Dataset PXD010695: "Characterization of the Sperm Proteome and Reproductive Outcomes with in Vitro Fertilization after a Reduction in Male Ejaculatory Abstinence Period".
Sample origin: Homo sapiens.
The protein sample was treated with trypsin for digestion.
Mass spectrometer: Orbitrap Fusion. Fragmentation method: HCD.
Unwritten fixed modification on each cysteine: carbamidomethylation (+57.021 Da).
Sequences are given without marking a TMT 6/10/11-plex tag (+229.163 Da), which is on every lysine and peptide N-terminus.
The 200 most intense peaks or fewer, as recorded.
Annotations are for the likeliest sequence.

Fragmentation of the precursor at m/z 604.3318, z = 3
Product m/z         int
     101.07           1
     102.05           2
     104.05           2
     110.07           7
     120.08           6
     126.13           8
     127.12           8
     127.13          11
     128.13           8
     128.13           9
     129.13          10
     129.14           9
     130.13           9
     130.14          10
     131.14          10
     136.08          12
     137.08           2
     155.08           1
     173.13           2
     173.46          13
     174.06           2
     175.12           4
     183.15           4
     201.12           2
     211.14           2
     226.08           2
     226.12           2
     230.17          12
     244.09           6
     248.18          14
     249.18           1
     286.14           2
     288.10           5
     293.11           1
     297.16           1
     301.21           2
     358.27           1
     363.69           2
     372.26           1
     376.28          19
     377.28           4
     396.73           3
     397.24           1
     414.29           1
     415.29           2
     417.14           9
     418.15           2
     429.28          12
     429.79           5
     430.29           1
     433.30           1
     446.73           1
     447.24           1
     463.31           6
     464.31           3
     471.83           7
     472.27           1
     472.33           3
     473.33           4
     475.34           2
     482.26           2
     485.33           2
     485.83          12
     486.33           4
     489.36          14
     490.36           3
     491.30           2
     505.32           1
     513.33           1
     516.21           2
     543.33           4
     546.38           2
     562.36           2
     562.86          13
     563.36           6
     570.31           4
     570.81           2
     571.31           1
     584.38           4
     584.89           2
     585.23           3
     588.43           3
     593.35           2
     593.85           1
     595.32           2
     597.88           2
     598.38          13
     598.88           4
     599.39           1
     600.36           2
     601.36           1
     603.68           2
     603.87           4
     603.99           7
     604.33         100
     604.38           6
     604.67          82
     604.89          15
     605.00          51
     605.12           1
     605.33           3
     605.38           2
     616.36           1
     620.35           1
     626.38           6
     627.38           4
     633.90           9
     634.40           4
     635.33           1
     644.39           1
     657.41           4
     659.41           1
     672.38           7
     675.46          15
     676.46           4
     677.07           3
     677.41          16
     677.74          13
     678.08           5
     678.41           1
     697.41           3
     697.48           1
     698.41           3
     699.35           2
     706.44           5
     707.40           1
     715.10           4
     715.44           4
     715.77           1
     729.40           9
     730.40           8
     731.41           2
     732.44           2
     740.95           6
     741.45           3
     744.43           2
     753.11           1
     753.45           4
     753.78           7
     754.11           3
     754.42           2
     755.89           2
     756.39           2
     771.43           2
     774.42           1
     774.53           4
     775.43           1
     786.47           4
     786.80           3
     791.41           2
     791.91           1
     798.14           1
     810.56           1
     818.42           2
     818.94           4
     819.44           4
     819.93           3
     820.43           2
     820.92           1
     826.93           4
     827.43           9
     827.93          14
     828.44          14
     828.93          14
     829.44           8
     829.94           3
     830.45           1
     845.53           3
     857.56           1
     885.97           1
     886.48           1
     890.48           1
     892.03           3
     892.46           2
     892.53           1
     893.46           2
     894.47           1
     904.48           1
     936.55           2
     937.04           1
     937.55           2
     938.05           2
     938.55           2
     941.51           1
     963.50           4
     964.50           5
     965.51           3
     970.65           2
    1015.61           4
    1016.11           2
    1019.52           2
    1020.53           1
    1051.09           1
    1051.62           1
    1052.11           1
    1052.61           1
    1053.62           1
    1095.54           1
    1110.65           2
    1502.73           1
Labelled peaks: 175.12 -> y1, 396.73 -> y4^2+, 570.31 -> y7^2+, 699.35 -> y9^2+, 755.89 -> y10^2+, 301.21 -> b1, 414.29 -> b2, 543.33 -> b3, 672.38 -> b4, 819.44 -> b5, 890.48 -> b6, 1019.52 -> b7, 754.42 -> b9^2+, 818.94 -> b10^2+, 644.39 -> y3-NH3, 775.43 -> y4-NH3, 904.48 -> y5-NH3, 604.33 -> precursor^3+, 102.05 -> immonium E, 104.05 -> immonium M, 120.08 -> immonium F, 230.17 -> cleaved tag, 126.13 -> reporter ion, 127.12 -> reporter ion, 127.13 -> reporter ion, 128.13 -> reporter ion, 128.13 -> reporter ion, 129.13 -> reporter ion, 129.14 -> reporter ion, 130.13 -> reporter ion, 130.14 -> reporter ion, 131.14 -> reporter ion, 397.24 -> y4^2+ isotope, 570.81 -> y7^2+ isotope, 571.31 -> y7^2+ 2nd isotope, 604.67 -> precursor^3+ isotope, 605.00 -> precursor^3+ 2nd isotope, 605.33 -> precursor^3+ 3rd isotope, 756.39 -> y10^2+ isotope, 1020.53 -> b7 isotope
Peptide matches: {"ALEEFAEMKER": "90%"}
Modifications: only the fixed ones
Chemical formula: C74[13C]8H133N17[15N]2O24S
Calculated mass: 1809.9701 Da
Backbone bonds with an ion: 9 of 10
From protein: Spermatogenesis-associated protein 17 (SPATA17, Q96L03)
Protein positions: 134-144
Taxon: Homo sapiens